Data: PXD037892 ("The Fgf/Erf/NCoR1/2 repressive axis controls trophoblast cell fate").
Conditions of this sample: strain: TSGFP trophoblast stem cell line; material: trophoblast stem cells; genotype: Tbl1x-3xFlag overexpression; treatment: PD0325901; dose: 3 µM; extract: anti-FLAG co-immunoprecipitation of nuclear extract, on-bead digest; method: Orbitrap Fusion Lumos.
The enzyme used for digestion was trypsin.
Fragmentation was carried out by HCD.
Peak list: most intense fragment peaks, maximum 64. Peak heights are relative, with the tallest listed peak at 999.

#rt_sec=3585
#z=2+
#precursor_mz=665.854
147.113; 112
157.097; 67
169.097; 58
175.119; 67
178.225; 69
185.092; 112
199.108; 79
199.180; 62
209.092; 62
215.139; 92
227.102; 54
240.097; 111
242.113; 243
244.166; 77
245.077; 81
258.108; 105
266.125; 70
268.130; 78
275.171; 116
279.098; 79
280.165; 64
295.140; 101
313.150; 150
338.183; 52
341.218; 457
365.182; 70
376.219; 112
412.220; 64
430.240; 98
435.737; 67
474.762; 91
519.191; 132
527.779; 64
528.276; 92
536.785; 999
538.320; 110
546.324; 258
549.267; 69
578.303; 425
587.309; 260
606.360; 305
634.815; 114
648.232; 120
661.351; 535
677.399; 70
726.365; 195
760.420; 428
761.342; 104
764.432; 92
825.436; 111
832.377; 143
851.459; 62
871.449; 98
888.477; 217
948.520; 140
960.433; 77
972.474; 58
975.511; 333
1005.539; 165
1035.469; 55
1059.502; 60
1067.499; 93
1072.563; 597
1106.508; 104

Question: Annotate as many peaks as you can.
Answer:
y(1) 147.113
a(2) 199.108
b(2)-H2O 209.092
b(2) 227.102
internal-GPS 242.113
y(2) 244.166
y(3) 341.218
b(4)-H2O 365.182
y(10) 2+ 474.762
b(6)-H2O 549.267
y(6) 606.360
y(7) 677.399
y(8) 764.432
y(9) 851.459
y(10) 948.520
b(11)-H2O 972.474
y(11) 1005.539

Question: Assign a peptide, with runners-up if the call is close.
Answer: EPVGPSSAPPAPPK, 99%

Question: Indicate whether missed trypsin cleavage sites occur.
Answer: None were missed.